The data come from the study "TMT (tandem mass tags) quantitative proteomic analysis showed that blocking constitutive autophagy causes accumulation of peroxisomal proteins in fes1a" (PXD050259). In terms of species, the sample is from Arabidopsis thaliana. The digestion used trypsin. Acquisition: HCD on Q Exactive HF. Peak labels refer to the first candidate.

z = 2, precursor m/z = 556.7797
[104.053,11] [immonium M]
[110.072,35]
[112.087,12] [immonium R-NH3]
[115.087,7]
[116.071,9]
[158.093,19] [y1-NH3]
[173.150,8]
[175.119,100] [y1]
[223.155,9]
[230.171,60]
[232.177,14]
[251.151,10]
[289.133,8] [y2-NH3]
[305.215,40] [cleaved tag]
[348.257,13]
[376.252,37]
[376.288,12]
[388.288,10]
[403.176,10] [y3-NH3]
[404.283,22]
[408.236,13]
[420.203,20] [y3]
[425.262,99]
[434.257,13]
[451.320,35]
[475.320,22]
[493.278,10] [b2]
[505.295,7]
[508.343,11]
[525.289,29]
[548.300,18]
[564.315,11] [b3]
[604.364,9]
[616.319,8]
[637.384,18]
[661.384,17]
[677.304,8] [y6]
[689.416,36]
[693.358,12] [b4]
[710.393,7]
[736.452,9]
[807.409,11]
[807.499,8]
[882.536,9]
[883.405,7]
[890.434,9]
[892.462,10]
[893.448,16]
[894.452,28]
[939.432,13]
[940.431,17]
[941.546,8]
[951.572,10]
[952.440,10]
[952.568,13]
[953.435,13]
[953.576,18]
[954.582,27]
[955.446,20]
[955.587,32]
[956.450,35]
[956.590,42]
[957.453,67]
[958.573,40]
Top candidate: (+304.21)-MGAENMR 99%
Chemical formula: C38[13C]7H78N12[15N]2O14S2
Share of listed intensity explained: 20%
Bonds covered: 5 of 6
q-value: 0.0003
Measured neutral mass: 1111.545 Da
Residues the ladder does not order: N5-M6